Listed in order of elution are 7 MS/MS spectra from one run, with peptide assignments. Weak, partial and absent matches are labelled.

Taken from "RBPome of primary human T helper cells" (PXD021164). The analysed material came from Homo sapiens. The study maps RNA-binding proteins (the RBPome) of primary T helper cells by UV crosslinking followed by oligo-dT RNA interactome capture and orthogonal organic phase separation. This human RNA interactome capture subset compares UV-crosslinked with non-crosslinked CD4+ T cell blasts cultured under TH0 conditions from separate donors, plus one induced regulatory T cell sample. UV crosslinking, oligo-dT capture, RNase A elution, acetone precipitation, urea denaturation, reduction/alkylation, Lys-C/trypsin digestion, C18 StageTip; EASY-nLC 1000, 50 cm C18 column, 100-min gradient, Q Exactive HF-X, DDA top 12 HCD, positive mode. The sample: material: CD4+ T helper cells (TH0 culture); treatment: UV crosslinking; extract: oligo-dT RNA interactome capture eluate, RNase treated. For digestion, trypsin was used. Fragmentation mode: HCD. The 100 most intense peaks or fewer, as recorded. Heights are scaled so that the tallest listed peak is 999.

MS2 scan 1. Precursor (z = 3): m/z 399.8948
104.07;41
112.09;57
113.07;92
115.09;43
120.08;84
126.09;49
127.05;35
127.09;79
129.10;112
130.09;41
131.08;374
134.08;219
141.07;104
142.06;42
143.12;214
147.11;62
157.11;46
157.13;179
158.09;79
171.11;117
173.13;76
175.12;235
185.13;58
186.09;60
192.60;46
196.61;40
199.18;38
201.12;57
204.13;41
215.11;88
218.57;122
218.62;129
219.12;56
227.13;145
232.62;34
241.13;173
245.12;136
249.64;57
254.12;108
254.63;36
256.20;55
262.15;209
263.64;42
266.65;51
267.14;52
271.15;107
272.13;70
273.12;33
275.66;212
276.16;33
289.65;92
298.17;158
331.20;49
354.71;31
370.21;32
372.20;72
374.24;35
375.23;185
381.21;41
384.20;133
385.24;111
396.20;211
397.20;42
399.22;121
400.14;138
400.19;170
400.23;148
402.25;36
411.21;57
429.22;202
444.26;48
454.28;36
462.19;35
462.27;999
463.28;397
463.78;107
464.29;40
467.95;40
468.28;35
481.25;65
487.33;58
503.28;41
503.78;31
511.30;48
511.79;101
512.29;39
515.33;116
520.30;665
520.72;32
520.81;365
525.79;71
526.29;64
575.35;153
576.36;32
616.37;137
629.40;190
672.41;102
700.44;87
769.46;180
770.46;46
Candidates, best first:
  (cam)-TNRPPLSLSR (90%)
Mods: carbamidomethylation on the N-terminus
Formula: C50H88N18O16
Matched intensity: 50%
Precursor neutral mass: 1196.663 Da
Peak annotations: 175.12 is y1, 262.15 is y2, 375.23 is y3, 462.27 is y4, 575.35 is y5, 672.41 is y6, 769.46 is y7, 385.24 is y7^2, 463.28 is y8^2, 520.30 is y9^2, 273.12 is b2, 429.22 is b3, 215.11 is b3^2, 263.64 is b4^2, 157.11 is y1-H2O, 158.09 is y1-NH3, 444.26 is y4-H2O, 454.28 is y8-H2O^2, 511.30 is y9-H2O^2, 511.79 is y9-NH3^2, 411.21 is b3-H2O, 254.63 is b4-H2O^2, 503.28 is b9-H2O^2, 131.08 is a1, 245.12 is a2, 173.13 is int(LS-CO), 201.12 is int(LS), 271.15 is int(NR), 112.09 is imm R-NH3, 463.78 is y8^2 M+1, 464.29 is y8^2 M+2, 503.78 is b9-H2O^2 M+1, 512.29 is y9-NH3^2 M+1, 520.81 is y9^2 M+1, 576.36 is y5 M+1, 770.46 is y7 M+1

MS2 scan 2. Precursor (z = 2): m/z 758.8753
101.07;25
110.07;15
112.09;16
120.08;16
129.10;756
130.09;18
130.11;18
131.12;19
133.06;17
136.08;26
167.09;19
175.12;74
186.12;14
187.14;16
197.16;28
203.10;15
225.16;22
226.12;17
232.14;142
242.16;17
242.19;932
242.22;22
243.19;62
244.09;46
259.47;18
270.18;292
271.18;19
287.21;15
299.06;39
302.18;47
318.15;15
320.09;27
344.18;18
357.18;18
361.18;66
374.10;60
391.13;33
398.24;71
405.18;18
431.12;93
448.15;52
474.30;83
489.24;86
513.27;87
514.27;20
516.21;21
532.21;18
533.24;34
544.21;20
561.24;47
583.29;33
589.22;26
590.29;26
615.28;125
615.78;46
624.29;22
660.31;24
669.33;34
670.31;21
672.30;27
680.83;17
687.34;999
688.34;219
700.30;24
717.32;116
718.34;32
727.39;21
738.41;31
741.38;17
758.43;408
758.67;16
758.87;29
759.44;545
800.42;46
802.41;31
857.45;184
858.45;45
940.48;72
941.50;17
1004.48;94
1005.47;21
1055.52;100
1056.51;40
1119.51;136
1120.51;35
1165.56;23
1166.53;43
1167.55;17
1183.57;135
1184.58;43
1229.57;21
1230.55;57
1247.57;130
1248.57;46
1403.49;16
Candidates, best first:
  (cam)-VLQDM(ox)GLPTGAEGR (75%)
Precursor neutral mass: 1515.736 Da
Peak annotations: 175.12 is y1, 232.14 is y2, 361.18 is y3, 489.24 is y5, 590.29 is y6, 687.34 is y7, 800.42 is y8, 857.45 is y9, 1004.48 is y10, 1119.51 is y11, 1247.57 is y12, 624.29 is y12^2, 680.83 is y13^2, 270.18 is b2, 398.24 is b3, 513.27 is b4, 660.31 is b5, 717.32 is b6, 669.33 is y7-H2O, 670.31 is y7-NH3, 940.48 is y10-CH4SO, 1055.52 is y11-CH4SO, 1183.57 is y12-CH4SO, 1229.57 is y12-H2O, 1230.55 is y12-NH3, 615.28 is y12-H2O^2, 700.30 is b6-NH3, 129.10 is a1, 242.19 is a2, 758.87 is p^2, 244.09 is int(QD), 320.09 is int(DM(ox)G), 357.18 is int(LQD), 391.13 is int(QDM(ox)), 448.15 is int(QDM(ox)G), 101.07 is imm Q, 112.09 is imm R-NH3, 130.11 is a1 M+1, 243.19 is a2 M+1, 271.18 is b2 M+1, 514.27 is b4 M+1, 615.78 is y12-H2O^2 M+1, 688.34 is y7 M+1, 858.45 is y9 M+1, 1056.51 is y11-CH4SO M+1, 1120.51 is y11 M+1, 1184.58 is y12-CH4SO M+1, 1248.57 is y12 M+1

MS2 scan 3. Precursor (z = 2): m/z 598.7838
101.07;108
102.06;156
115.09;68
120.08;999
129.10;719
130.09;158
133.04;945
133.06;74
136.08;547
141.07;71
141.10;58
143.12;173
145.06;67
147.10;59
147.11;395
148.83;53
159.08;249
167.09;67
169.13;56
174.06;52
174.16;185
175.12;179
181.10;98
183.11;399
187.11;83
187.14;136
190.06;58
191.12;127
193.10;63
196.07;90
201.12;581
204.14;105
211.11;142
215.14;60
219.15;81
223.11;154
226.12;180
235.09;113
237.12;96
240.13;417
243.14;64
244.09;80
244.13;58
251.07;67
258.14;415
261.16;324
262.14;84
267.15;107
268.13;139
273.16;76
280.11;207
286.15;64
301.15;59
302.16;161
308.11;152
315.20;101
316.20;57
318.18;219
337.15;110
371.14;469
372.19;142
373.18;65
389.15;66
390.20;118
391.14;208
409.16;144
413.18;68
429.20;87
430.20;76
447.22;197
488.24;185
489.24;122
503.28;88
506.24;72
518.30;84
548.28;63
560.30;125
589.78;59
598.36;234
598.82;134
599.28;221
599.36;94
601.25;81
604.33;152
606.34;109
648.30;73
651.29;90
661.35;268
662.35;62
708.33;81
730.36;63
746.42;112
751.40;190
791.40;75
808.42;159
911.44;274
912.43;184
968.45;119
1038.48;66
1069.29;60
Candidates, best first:
  EVC(cam)FTIE(cam)NK (70%)
Precursor neutral mass: 1195.553 Da
Peak annotations: 147.11 is y1, 261.16 is y2, 447.22 is y3, 560.30 is y4, 661.35 is y5, 808.42 is y6, 968.45 is y7, 389.15 is b3, 129.10 is y1-H2O, 130.09 is y1-NH3, 243.14 is y2-H2O, 244.13 is y2-NH3, 791.40 is y6-NH3, 211.11 is b2-H2O, 371.14 is b3-H2O, 102.06 is a1, 201.12 is a2, 589.78 is p-H2O^2, 391.14 is int(C(cam)FT-H2O), 409.16 is int(C(cam)FT), 120.08 is imm F, 133.04 is imm C(cam)

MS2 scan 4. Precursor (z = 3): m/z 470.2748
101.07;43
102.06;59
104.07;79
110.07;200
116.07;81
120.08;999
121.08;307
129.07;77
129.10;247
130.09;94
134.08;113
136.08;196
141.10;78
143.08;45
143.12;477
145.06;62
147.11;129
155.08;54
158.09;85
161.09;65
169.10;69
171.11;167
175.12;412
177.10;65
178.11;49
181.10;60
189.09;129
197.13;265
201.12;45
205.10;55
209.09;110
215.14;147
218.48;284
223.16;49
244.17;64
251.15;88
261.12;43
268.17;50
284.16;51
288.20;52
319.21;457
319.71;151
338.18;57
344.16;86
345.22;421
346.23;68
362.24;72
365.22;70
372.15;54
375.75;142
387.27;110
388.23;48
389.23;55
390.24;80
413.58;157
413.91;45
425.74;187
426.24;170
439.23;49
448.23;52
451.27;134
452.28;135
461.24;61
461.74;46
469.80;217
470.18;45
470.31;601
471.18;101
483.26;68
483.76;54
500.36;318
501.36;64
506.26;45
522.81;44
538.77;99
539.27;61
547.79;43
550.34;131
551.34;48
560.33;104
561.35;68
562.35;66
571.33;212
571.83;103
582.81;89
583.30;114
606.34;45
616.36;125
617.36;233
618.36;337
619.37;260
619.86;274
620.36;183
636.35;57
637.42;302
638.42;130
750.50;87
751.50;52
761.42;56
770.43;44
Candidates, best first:
  VAPPAVLND(cam)ISKK (35%)
Precursor neutral mass: 1407.803 Da
Peak annotations: 147.11 is y1, 362.24 is y3, 761.42 is y6, 522.81 is y9^2, 571.33 is y10^2, 619.86 is y11^2, 413.58 is y11^3, 171.11 is b2, 268.17 is b3, 365.22 is b4, 129.10 is y1-H2O, 130.09 is y1-NH3, 143.12 is a2, 413.91 is y11^3 M+1, 571.83 is y10^2 M+1, 620.36 is y11^2 M+1

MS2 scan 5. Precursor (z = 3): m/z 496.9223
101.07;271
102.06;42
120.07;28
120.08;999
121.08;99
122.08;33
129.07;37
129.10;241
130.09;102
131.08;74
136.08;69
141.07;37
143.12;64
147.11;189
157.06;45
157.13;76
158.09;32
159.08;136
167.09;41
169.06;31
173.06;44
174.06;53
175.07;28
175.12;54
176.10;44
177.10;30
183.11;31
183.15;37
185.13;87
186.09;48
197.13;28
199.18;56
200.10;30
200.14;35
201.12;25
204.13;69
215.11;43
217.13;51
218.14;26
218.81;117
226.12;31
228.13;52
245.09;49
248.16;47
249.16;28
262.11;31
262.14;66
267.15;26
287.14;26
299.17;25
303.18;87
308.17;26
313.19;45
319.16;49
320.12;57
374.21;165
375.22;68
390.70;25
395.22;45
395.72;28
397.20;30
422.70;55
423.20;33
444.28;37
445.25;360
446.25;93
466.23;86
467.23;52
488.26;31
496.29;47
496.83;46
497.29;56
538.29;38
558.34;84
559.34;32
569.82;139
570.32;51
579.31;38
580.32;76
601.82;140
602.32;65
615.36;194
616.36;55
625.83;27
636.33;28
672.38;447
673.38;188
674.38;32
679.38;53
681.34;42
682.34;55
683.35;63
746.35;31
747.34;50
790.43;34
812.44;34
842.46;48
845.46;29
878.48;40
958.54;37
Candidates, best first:
  TGQPM(ox)IH(cam)IYLDK (35%)
Precursor neutral mass: 1487.745 Da
Peak annotations: 147.11 is y1, 262.14 is y2, 538.29 is y4, 845.46 is y6, 958.54 is y7, 601.82 is y9^2, 159.08 is b2, 287.14 is b3, 129.10 is y1-H2O, 130.09 is y1-NH3, 569.82 is y9-CH4SO^2, 141.07 is b2-H2O, 131.08 is a2, 101.07 is imm Q, 136.08 is imm Y, 570.32 is y9-CH4SO^2 M+1, 602.32 is y9^2 M+1

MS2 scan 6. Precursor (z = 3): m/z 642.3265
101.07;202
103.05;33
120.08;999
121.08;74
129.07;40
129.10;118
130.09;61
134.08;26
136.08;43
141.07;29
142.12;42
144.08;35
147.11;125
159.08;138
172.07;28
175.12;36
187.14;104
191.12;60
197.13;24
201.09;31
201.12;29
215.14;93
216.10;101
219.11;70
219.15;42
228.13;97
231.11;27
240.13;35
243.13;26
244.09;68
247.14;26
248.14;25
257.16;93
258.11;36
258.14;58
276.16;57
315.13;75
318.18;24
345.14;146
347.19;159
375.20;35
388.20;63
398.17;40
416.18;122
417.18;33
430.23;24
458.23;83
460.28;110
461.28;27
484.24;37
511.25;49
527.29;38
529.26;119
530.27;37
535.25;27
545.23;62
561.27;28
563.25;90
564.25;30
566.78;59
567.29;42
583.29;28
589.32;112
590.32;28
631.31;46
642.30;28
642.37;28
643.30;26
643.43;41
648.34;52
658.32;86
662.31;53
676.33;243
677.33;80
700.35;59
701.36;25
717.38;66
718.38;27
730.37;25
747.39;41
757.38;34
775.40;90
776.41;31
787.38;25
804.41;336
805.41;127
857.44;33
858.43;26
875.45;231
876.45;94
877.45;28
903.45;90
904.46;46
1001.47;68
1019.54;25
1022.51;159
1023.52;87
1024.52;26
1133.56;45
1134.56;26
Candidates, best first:
  ITGE(cam)AFVQFASQELAEK (70%)
Precursor neutral mass: 1923.958 Da
Peak annotations: 147.11 is y1, 276.16 is y2, 347.19 is y3, 460.28 is y4, 589.32 is y5, 717.38 is y6, 804.41 is y7, 875.45 is y8, 1022.51 is y9, 215.14 is b2, 458.23 is b4, 529.26 is b5, 676.33 is b6, 775.40 is b7, 903.45 is b8, 129.10 is y1-H2O, 130.09 is y1-NH3, 258.14 is y2-H2O, 700.35 is y6-NH3, 787.38 is y7-NH3, 857.44 is y8-H2O, 1133.56 is y10-NH3, 566.78 is y10-H2O^2, 197.13 is b2-H2O, 511.25 is b5-H2O, 658.32 is b6-H2O, 187.14 is a2, 430.23 is a4, 648.34 is a6, 141.07 is int(TG-H2O), 159.08 is int(TG), 191.12 is int(AF-CO), 201.09 is int(AE), 216.10 is int(SQ), 219.11 is int(AF), 219.15 is int(FV-CO), 228.13 is int(VQ), 243.13 is int(EL), 244.09 is int(GE(cam)), 247.14 is int(FV), 315.13 is int(GE(cam)A), 318.18 is int(AFV), 345.14 is int(TGE(cam)), 375.20 is int(FVQ), 416.18 is int(TGE(cam)A), 101.07 is imm Q, 120.08 is imm F, 121.08 is imm F M+1, 417.18 is int(TGE(cam)A) M+1, 461.28 is y4 M+1, 530.27 is b5 M+1, 567.29 is y10-H2O^2 M+1, 590.32 is y5 M+1, 677.33 is b6 M+1, 701.36 is y6-NH3 M+1, 718.38 is y6 M+1, 776.41 is b7 M+1, 805.41 is y7 M+1, 876.45 is y8 M+1, 877.45 is y8 M+2, 904.46 is b8 M+1, 1023.52 is y9 M+1, 1024.52 is y9 M+2, 1134.56 is y10-NH3 M+1

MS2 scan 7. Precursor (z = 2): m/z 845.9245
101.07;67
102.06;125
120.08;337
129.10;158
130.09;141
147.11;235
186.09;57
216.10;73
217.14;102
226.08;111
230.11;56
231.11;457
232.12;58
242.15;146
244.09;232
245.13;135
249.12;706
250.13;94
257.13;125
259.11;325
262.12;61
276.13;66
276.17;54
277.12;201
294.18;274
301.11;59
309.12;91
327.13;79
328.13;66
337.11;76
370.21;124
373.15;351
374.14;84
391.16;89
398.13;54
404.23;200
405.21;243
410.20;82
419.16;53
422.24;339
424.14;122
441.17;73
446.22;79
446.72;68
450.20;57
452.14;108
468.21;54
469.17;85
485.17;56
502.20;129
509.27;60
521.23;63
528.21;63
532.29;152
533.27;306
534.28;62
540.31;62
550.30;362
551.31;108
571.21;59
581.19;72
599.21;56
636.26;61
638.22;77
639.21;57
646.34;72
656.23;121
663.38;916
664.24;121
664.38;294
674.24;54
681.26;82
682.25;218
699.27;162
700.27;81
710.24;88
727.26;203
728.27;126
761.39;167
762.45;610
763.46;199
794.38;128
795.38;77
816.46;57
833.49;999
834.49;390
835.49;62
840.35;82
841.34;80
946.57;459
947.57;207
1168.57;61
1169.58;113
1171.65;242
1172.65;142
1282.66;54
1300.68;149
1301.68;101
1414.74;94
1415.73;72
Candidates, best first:
  EFNED(-h2o)GALAVLQQFK (85%)
  EFNE(-h2o)DGALAVLQQFK (5%)
The peaks do not settle the modification site.
Mods: dehydration on D5
Formula: C77H115N19O24
Matched intensity: 73%
Precursor neutral mass: 1689.834 Da
Peak annotations (top candidate): 147.11 is y1, 294.18 is y2, 422.24 is y3, 550.30 is y4, 663.38 is y5, 762.45 is y6, 833.49 is y7, 946.57 is y8, 1171.65 is y11, 1300.68 is y12, 1414.74 is y13, 277.12 is b2, 391.16 is b3, 674.24 is b6, 129.10 is y1-H2O, 130.09 is y1-NH3, 276.17 is y2-H2O, 404.23 is y3-H2O, 405.21 is y3-NH3, 532.29 is y4-H2O, 533.27 is y4-NH3, 816.46 is y7-NH3, 259.11 is b2-H2O, 373.15 is b3-H2O, 502.20 is b4-H2O, 599.21 is b5-H2O, 656.23 is b6-H2O, 727.26 is b7-H2O, 840.35 is b8-H2O, 841.34 is b8-NH3, 102.06 is a1, 249.12 is a2, 216.10 is int(NE-CO), 226.08 is int(D(-h2o)GA), 242.15 is int(LQ), 244.09 is int(NE), 257.13 is int(QQ), 262.12 is int(FN), 276.13 is int(QF), 370.21 is int(LQQ), 398.13 is int(NED(-h2o)G), 101.07 is imm Q, 120.08 is imm F, 250.13 is a2 M+1, 534.28 is y4-NH3 M+1, 551.31 is y4 M+1, 664.38 is y5 M+1, 728.27 is b7-H2O M+1, 763.46 is y6 M+1, 834.49 is y7 M+1, 835.49 is y7 M+2, 947.57 is y8 M+1, 1172.65 is y11 M+1, 1301.68 is y12 M+1